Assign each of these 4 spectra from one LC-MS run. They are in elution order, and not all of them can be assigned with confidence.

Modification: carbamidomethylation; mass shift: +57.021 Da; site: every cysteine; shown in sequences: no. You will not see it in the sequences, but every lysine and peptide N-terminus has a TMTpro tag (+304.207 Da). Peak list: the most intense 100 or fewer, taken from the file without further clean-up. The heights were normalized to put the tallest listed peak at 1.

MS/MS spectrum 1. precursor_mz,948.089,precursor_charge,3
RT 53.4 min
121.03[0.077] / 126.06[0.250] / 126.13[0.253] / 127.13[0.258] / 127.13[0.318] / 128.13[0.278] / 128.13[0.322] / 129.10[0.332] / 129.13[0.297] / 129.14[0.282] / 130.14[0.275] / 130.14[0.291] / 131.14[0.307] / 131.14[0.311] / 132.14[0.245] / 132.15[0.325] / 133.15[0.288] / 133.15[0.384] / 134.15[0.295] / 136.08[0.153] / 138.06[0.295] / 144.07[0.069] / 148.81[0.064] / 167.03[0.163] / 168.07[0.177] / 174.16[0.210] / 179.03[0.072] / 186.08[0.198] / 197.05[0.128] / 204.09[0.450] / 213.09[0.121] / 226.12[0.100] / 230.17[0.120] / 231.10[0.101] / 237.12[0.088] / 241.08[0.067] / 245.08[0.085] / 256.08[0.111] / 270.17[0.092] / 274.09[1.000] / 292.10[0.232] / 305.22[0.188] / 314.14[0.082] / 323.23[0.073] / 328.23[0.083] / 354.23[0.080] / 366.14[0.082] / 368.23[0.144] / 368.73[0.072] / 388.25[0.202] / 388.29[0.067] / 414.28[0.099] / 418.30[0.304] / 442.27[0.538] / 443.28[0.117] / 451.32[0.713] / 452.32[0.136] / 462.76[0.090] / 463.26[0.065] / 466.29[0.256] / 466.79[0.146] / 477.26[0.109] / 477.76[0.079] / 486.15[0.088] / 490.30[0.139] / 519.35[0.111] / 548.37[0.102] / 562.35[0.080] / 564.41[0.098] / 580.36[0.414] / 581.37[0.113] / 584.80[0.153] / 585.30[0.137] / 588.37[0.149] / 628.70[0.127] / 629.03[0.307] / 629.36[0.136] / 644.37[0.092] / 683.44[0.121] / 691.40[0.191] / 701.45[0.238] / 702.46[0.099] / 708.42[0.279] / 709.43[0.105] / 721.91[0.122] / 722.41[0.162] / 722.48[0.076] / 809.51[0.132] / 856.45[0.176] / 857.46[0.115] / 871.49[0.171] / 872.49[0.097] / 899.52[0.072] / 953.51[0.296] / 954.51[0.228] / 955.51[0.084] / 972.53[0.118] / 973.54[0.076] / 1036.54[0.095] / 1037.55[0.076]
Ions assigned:
| m/z | ion |
|---|---|
| 126.13 | reporter ion |
| 127.13 | reporter ion |
| 127.13 | reporter ion |
| 128.13 | reporter ion |
| 128.13 | reporter ion |
| 129.13 | reporter ion |
| 129.14 | reporter ion |
| 130.14 | reporter ion |
| 130.14 | reporter ion |
| 131.14 | reporter ion |
| 131.14 | reporter ion |
| 132.14 | reporter ion |
| 132.15 | reporter ion |
| 133.15 | reporter ion |
| 133.15 | reporter ion |
| 134.15 | reporter ion |
| 136.08 | imm(Y) |
| 305.22 | tag ion |
| 418.30 | b1 |
| 451.32 | y1 |
| 452.32 | y1 13C |
| 519.35 | b2 |
| 562.35 | y2-H2O |
| 580.36 | y2 |
| 581.37 | y2 13C |
| 588.37 | b3-H3PO4 |
| 691.40 | y3-NH3 |
| 701.45 | b4-H3PO4 |
| 702.46 | b4-H3PO4 13C |
| 708.42 | y3 |
| 709.43 | y3 13C |
| 856.45 | b5 |
| 857.46 | b5 13C |
| 871.49 | y4 |
| 872.49 | y4 13C |
| 972.53 | y5 |
| 973.54 | y5 13C |
ID: LTS[Phospho]IGS[Phospho]DEDEETETYQEK
Chance of being right: 0.80
Alternative assignments: LTS[Phospho]IGSDEDEET[Phospho]ETYQEK [0.15]

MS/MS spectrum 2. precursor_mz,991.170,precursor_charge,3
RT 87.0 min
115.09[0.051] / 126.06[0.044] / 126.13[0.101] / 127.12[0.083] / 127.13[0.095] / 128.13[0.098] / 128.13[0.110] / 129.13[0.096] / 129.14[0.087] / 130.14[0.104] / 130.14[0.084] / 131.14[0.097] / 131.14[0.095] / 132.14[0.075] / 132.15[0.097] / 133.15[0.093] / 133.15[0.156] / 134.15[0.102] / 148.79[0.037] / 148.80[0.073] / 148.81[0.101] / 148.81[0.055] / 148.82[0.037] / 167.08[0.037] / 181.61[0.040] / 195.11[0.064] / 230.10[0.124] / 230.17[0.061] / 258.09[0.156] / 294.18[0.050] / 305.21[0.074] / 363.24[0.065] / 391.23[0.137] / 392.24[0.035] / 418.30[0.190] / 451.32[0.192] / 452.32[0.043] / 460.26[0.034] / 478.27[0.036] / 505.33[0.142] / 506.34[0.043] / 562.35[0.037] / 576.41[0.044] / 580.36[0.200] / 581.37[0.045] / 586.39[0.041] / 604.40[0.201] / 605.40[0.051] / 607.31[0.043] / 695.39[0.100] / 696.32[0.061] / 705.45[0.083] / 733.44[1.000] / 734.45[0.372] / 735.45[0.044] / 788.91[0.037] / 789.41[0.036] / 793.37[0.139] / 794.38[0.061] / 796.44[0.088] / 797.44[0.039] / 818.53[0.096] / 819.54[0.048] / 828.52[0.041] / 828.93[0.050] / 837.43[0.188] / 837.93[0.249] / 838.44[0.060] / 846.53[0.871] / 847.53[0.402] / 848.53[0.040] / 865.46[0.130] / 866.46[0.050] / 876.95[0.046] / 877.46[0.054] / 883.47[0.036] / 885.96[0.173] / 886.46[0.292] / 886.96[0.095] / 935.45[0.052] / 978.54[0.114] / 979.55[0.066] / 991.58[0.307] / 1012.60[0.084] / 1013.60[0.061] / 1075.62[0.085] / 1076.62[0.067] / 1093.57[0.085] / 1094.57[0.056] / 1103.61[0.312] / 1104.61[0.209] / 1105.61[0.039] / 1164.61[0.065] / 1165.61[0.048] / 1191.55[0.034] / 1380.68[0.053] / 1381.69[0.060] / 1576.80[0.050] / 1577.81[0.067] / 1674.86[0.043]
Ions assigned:
| m/z | ion |
|---|---|
| 126.13 | reporter ion |
| 127.12 | reporter ion |
| 127.13 | reporter ion |
| 128.13 | reporter ion |
| 128.13 | reporter ion |
| 129.13 | reporter ion |
| 129.14 | reporter ion |
| 130.14 | reporter ion |
| 130.14 | reporter ion |
| 131.14 | reporter ion |
| 131.14 | reporter ion |
| 132.14 | reporter ion |
| 132.15 | reporter ion |
| 133.15 | reporter ion |
| 133.15 | reporter ion |
| 134.15 | reporter ion |
| 195.11 | int PP |
| 230.10 | int PC-CO |
| 258.09 | int PC |
| 294.18 | int PPV |
| 305.21 | tag ion |
| 391.23 | int PPPV |
| 392.24 | int PPPV 13C |
| 418.30 | b1 |
| 451.32 | y1 |
| 452.32 | y1 13C |
| 478.27 | int PPPVS |
| 505.33 | b2 |
| 506.34 | b2 13C |
| 562.35 | y2-H2O |
| 576.41 | a3 |
| 580.36 | y2 |
| 581.37 | y2 13C |
| 586.39 | b3-H2O |
| 604.40 | b3 |
| 605.40 | b3 13C |
| 607.31 | int PPPVSE |
| 695.39 | y3 |
| 696.32 | y9++ |
| 705.45 | a4 |
| 733.44 | b4 |
| 734.45 | b4 13C |
| 735.45 | b4 13C2 |
| 788.91 | y12-H3PO4++ |
| 789.41 | y12-H3PO4++ 13C |
| 796.44 | y4 |
| 797.44 | y4 13C |
| 818.53 | a5 |
| 819.54 | a5 13C |
| 828.52 | b5-H2O |
| 837.43 | y13-H3PO4++ |
| 837.93 | y13-H3PO4++ 13C |
| 838.44 | y13-H3PO4++ 13C2 |
| 846.53 | b5 |
| 847.53 | b5 13C |
| 848.53 | b5 13C2 |
| 865.46 | y5-H3PO4 |
| 866.46 | y5-H3PO4 13C |
| 885.96 | y14-H3PO4++ |
| 886.46 | y14-H3PO4++ 13C |
| 886.96 | y14-H3PO4++ 13C2 |
| 978.54 | y6-H3PO4 |
| 979.55 | y6-H3PO4 13C |
| 1075.62 | a7 |
| 1076.62 | a7 13C |
| 1093.57 | y7-H3PO4 |
| 1094.57 | y7-H3PO4 13C |
| 1103.61 | b7 |
| 1104.61 | b7 13C |
| 1105.61 | b7 13C2 |
| 1164.61 | y8-H3PO4 |
| 1165.61 | y8-H3PO4 13C |
| 1191.55 | y7 |
| 1380.68 | y10-H3PO4 |
| 1381.69 | y10-H3PO4 13C |
| 1576.80 | y12-H3PO4 |
| 1577.81 | y12-H3PO4 13C |
ID: LSVEIPCPPPVSEADLS[Phospho]TDEK
Chance of being right: 0.98
Alternative assignments: none

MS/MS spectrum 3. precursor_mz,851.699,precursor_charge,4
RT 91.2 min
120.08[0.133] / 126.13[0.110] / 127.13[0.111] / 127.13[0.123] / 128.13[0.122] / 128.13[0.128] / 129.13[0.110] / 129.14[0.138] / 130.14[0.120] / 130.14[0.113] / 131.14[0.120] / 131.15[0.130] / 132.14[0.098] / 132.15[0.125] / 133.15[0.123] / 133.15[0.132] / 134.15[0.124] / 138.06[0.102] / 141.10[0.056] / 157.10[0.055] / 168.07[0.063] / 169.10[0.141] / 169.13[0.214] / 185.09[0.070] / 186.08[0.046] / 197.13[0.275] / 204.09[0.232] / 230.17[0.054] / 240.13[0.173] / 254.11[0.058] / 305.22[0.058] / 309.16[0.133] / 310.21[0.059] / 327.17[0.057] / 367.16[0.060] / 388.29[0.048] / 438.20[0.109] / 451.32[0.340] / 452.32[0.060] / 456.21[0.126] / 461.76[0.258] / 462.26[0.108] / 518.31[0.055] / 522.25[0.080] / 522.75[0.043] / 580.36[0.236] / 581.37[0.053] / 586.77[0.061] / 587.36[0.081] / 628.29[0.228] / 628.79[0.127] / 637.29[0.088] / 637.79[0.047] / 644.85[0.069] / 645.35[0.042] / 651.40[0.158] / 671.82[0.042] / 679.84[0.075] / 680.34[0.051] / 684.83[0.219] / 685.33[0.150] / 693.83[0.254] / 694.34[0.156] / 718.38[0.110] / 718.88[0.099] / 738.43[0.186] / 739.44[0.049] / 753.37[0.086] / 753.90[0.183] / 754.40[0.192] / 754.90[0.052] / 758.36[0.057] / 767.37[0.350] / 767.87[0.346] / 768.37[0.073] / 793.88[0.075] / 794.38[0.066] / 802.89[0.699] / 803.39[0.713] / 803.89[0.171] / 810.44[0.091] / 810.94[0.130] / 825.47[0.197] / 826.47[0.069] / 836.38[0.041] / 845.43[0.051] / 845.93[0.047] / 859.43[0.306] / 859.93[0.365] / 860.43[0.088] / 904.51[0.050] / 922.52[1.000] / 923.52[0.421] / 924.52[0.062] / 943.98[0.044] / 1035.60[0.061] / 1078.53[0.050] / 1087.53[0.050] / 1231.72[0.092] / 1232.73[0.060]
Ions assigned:
| m/z | ion |
|---|---|
| 120.08 | imm(F) |
| 126.13 | reporter ion |
| 127.13 | reporter ion |
| 127.13 | reporter ion |
| 128.13 | reporter ion |
| 128.13 | reporter ion |
| 129.13 | reporter ion |
| 129.14 | reporter ion |
| 130.14 | reporter ion |
| 130.14 | reporter ion |
| 131.14 | reporter ion |
| 131.15 | reporter ion |
| 132.14 | reporter ion |
| 132.15 | reporter ion |
| 133.15 | reporter ion |
| 133.15 | reporter ion |
| 134.15 | reporter ion |
| 141.10 | int PA-CO |
| 157.10 | int PS-CO |
| 169.10 | int PA |
| 169.13 | int PV-CO |
| 185.09 | int PS |
| 197.13 | int PV |
| 240.13 | int PAA |
| 305.22 | tag ion |
| 310.21 | int PVI |
| 327.17 | int PAAS |
| 451.32 | y1 |
| 452.32 | y1 13C |
| 456.21 | int PAASE |
| 461.76 | y6++ |
| 462.26 | y6++ 13C |
| 518.31 | y7++ |
| 522.25 | b7++ |
| 522.75 | b7++ 13C |
| 580.36 | y2 |
| 581.37 | y2 13C |
| 586.77 | b8++ |
| 587.36 | b3-H2O |
| 628.29 | b9-H2O++ |
| 628.79 | b9-H2O++ 13C |
| 637.29 | b9++ |
| 637.79 | b9++ 13C |
| 644.85 | b10-H3PO4++ |
| 645.35 | b10-H3PO4++ 13C |
| 651.40 | y3 |
| 684.83 | b10-H2O++ |
| 685.33 | b10-H2O++ 13C |
| 693.83 | b10++ |
| 694.34 | b10++ 13C |
| 718.38 | b11-H3PO4++ |
| 718.88 | b11-H3PO4++ 13C |
| 738.43 | y4 |
| 739.44 | y4 13C |
| 753.90 | b12-H3PO4++ |
| 754.40 | b12-H3PO4++ 13C |
| 754.90 | b12-H3PO4++ 13C2 |
| 758.36 | b11-H2O++ |
| 767.37 | b11++ |
| 767.87 | b11++ 13C |
| 768.37 | b11++ 13C2 |
| 793.88 | b12-H2O++ |
| 794.38 | b12-H2O++ 13C |
| 802.89 | b12++ |
| 803.39 | b12++ 13C |
| 803.89 | b12++ 13C2 |
| 810.44 | b13-H3PO4++ |
| 810.94 | b13-H3PO4++ 13C |
| 825.47 | y5 |
| 826.47 | y5 13C |
| 859.43 | b13++ |
| 859.93 | b13++ 13C |
| 860.43 | b13++ 13C2 |
| 904.51 | y6-H2O |
| 922.52 | y6 |
| 923.52 | y6 13C |
| 924.52 | y6 13C2 |
| 1035.60 | y7 |
| 1078.53 | b18-NH3++ |
| 1231.72 | y9 |
| 1232.73 | y9 13C |
ID: RGSGS[Phospho]VDETLFALPAASEPVIPSSAEK
Chance of being right: 0.65
Alternative assignments: RGS[Phospho]GSVDETLFALPAASEPVIPSSAEK [0.30]

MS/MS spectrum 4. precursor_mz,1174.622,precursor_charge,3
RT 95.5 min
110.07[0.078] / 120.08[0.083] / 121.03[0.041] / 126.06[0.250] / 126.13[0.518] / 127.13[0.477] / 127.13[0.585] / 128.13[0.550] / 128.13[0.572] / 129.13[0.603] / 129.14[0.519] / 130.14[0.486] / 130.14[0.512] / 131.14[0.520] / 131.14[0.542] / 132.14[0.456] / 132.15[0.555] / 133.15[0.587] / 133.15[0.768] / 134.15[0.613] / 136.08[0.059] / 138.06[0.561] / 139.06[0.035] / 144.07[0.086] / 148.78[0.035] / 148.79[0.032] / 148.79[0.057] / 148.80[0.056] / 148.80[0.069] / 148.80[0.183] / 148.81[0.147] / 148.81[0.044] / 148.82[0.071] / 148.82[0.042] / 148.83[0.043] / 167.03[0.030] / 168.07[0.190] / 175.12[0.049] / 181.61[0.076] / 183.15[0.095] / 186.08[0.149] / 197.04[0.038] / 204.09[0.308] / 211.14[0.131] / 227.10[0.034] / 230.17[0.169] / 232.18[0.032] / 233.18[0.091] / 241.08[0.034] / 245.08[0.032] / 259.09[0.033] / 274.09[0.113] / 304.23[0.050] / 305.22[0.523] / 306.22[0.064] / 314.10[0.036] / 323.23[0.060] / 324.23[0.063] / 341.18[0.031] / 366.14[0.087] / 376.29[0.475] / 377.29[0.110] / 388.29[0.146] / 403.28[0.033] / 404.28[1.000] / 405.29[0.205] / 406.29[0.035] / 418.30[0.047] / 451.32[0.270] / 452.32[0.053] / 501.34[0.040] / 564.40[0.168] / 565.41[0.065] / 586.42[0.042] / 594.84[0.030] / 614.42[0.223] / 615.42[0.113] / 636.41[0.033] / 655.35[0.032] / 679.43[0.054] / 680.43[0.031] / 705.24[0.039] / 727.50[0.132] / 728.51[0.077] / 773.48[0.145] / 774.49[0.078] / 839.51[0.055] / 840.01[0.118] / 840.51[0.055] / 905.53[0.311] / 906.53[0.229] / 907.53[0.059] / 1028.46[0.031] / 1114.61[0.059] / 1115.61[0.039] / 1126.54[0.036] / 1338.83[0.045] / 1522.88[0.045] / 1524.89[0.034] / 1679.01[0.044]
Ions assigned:
| m/z | ion |
|---|---|
| 120.08 | imm(F) |
| 126.13 | reporter ion |
| 127.13 | reporter ion |
| 127.13 | reporter ion |
| 128.13 | reporter ion |
| 128.13 | reporter ion |
| 129.13 | reporter ion |
| 129.14 | reporter ion |
| 130.14 | reporter ion |
| 130.14 | reporter ion |
| 131.14 | reporter ion |
| 131.14 | reporter ion |
| 132.14 | reporter ion |
| 132.15 | reporter ion |
| 133.15 | reporter ion |
| 133.15 | reporter ion |
| 134.15 | reporter ion |
| 305.22 | tag ion |
| 306.22 | tag ion 13C |
| 324.23 | int PLL |
| 341.18 | int VPSG |
| 376.29 | a1 |
| 377.29 | a1 13C |
| 404.28 | b1 |
| 405.29 | b1 13C |
| 406.29 | b1 13C2 |
| 451.32 | y1 |
| 452.32 | y1 13C |
| 501.34 | b2 |
| 564.40 | y2 |
| 565.41 | y2 13C |
| 586.42 | a3 |
| 614.42 | b3 |
| 615.42 | b3 13C |
| 679.43 | y3 |
| 680.43 | y3 13C |
| 727.50 | b4 |
| 728.51 | b4 13C |
| 773.48 | int PSGVK |
| 774.49 | int PSGVK 13C |
| 839.51 | y10++ |
| 905.53 | y5 |
| 906.53 | y5 13C |
| 907.53 | y5 13C2 |
ID: VPLLFS[Phospho]DEEDSEVPSGVKPEDLK
Chance of being right: 0.75
Alternative assignments: VPLLFSDEEDS[Phospho]EVPSGVKPEDLK [0.25]

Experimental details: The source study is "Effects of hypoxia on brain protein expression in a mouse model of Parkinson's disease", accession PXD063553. The sample material stems from Mus musculus. The study tests whether chronic continuous hypoxia (11% oxygen) prevents neurodegeneration in a mouse Parkinson's disease model made by intrastriatal injection of alpha-synuclein preformed fibrils, with alpha-synuclein monomer as the control. Substantia nigra proteomes and phosphoproteomes from four groups (monomer or fibril injection, each under normoxia or hypoxia) were quantified by TMTpro multiplexing. Sample conditions: strain: C57BL/6J; material: substantia nigra; extract: phosphopeptide enrichment (Fe-NTA); method: TMTpro multiplex, Orbitrap LC-MS/MS; mixed conditions: alpha-synuclein monomer or preformed fibril injection, normoxia (21% oxygen) or hypoxia (11% oxygen). Cleavage enzyme: trypsin. Precursor fragmentation: HCD.